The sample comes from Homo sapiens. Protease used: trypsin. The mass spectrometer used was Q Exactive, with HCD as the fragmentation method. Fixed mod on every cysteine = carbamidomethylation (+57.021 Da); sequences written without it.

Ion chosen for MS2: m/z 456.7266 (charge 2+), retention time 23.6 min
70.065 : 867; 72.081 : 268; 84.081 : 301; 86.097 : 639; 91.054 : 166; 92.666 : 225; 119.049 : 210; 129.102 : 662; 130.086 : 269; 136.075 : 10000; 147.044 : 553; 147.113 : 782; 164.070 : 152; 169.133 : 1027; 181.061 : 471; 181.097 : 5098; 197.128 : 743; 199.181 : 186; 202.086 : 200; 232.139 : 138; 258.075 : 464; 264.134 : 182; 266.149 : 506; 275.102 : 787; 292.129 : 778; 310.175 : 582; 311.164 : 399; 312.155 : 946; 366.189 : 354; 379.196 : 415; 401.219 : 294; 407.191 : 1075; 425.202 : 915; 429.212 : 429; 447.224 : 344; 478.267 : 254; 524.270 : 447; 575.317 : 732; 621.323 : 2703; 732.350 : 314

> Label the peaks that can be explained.
imm P = 70.07, imm V = 72.08, imm K-NH3 = 84.08, y1-H2O = 129.10, y1-NH3 = 130.09, imm Y = 136.08, y1 = 147.11, int(PV-CO) = 169.13, int(PV) = 197.13, a2 = 264.13, b2-NH3 = 275.10, b2 = 292.13, y2 = 310.18, y5(2+) = 311.16, int(PVS[Formyl]) = 312.16, y6-H2O(2+) = 366.19, y3-H2O = 407.19, y3 = 425.20, y4 = 524.27, y5 = 621.32, y6-NH3 = 732.35

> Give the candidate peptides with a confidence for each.
1. YQPVS[Formyl]YK (90%)

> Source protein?
Pancreatic alpha-amylase (AMY2A, P04746), residues 77 to 83; the same sequence is also encoded elsewhere (other genes: 2).